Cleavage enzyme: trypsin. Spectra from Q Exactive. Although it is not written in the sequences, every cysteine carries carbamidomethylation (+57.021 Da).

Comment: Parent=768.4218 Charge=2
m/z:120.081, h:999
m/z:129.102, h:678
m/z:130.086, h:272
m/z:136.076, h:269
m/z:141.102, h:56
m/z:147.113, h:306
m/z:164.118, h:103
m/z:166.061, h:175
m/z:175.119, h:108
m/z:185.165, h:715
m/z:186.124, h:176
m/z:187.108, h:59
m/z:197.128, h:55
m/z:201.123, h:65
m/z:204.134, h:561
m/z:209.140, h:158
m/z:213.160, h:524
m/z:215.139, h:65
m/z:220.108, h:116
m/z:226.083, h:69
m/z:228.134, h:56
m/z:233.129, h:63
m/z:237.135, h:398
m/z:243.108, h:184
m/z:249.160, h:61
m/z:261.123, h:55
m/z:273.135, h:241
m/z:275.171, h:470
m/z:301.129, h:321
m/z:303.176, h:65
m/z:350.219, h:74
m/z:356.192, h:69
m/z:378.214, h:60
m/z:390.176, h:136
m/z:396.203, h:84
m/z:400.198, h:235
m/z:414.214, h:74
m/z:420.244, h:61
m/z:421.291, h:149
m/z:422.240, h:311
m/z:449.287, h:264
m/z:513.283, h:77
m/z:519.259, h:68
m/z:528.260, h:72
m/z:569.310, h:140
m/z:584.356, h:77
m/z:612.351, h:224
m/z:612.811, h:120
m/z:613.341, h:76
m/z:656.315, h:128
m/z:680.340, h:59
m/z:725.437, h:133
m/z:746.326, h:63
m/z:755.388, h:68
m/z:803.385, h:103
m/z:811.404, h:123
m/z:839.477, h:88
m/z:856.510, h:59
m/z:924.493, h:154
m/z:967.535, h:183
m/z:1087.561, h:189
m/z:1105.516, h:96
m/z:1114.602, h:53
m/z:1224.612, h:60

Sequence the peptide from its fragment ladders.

For the precursor at m/z 768.4218 in charge state 2+, the neutral mass is 1534.829 Da.

y ions: C-terminus first, starting mass water plus a proton (19.018):
y1 147.113: +128.095 = K
y2 204.134: +57.021 = G
y3 275.171: +71.037 = A
y4 422.240: +147.069 = F
y5 569.310: +147.070 = F
y7 811.404: +242.094 = a gap that could be N + Q
y8 924.493: +113.089 = L/I
y9 1087.561: +163.068 = Y
y10 1224.612: +137.051 = H
The gap from the last y ion to the whole peptide (MH+) is 311.22, which corresponds to a stretch of undetermined residues

Reading the b ions from the N-terminus, with a proton (1.007) as the start:
b2 213.160: +212.153 = a gap that could be L/I + V
b4 449.287: +236.127 = a gap that could be H + V
b5 612.351: +163.064 = Y
b6 725.437: +113.086 = L/I
b7 839.477: +114.040 = N
b8 967.535: +128.058 = Q
b9 1114.602: +147.067 = F

From b 213.160, y 1224.612 and the neutral mass: 99.07 = V

Combined: [212.153]VHYLNQFFAGK. These steps give only the mass of each gap. Leu and Ile weigh the same, so both are written L.

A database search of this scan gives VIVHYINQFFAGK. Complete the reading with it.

VI weighs 212.152, for the gap of 212.153.
Calculated mass 1534.830 Da; observed 1534.829 Da.

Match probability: 99%
Peak annotations: 120.081 immonium F, 185.165 a2, 129.102 y1-H2O, 204.134 y2, 213.160 b2, 275.171 y3, 237.135 int(VH), 301.129 int(HY), 422.240 y4, 147.113 y1, 130.086 y1-NH3, 136.076 immonium Y, 449.287 b4, 273.135 int(HY-CO), 400.198 int(VHY), 612.351 b5, 1087.561 y9, 243.108 int(NQ), 967.535 b8, 186.124 y2-H2O, 209.140 int(VH-CO), 924.493 y8, 421.291 a4, 569.310 y5, 390.176 int(NQF), 725.437 b6, 811.404 y7, 612.811 y10^2, 839.477 b7, 513.283 int(IVHY), 584.356 a5, 350.219 int(IVH), 414.214 int(HYI), 528.260 int(HYIN), 356.192 int(INQ), 519.259 int(YINQ), 420.244 b7^2, 1224.612 y10, 680.340 y6-NH3, 187.108 y2-NH3, 228.134 int(IN), 1114.602 b9